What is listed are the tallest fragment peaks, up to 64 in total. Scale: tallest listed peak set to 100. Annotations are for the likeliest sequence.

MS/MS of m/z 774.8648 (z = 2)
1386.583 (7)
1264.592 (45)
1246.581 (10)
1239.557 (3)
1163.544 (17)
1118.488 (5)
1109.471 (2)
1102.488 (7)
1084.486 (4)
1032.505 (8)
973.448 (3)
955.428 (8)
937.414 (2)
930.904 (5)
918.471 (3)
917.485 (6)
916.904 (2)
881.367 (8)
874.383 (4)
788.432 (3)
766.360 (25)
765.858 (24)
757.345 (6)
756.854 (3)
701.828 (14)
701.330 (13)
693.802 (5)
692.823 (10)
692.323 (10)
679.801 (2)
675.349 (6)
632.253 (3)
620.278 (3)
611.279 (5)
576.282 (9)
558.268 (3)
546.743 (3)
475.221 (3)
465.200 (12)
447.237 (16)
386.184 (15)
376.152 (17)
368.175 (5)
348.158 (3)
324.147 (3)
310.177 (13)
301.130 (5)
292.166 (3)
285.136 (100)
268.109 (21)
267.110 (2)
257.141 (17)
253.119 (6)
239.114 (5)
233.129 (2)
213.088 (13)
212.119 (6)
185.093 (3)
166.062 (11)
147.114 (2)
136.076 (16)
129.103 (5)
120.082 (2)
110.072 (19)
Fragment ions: 147.114 y1 +K | 310.177 y2 +Y | 447.237 y3 +H | 576.282 y4 +E | 675.349 y5 +V | 788.432 y6 +L | 917.485 y7 +E | 1032.505 y8 +D | 1163.544 y9 +M | 1264.592 y10 +T | 701.330 y11++ +H | 285.136 b2 +FH | 386.184 b3 +T | 632.253 b5 +MD | 874.383 b7 +EL | 973.448 b8 +V | 1102.488 b9 +E | 1239.557 b10 +H | 620.278 b10++ | 129.103 y1-H2O | 292.166 y2-H2O | 558.268 y4-H2O | 1246.581 y10-H2O | 692.323 y11-H2O++ | 692.823 y11-NH3++ | 368.175 b3-H2O | 955.428 b8-H2O | 1084.486 b9-H2O | 611.279 b10-H2O++ | 257.141 a2 | 765.858 p-H2O++ | 239.114 int HT | 267.110 int EH | 301.130 int HY | 110.072 imm. H | 120.082 imm. F | 136.076 imm. Y | 701.828 y11++ 13C | 766.360 p-H2O++ 13C
Best hit: FHTMDELVEHYK (confidence 0.99)
Mods: none
Formula: C70H101N17O21S
Calculated mass: 1547.7079 Da
Explained intensity: 75%
Species: Homo sapiens

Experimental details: This sample is of Homo sapiens origin. Peptides were produced with trypsin as the protease. These are HCD spectra.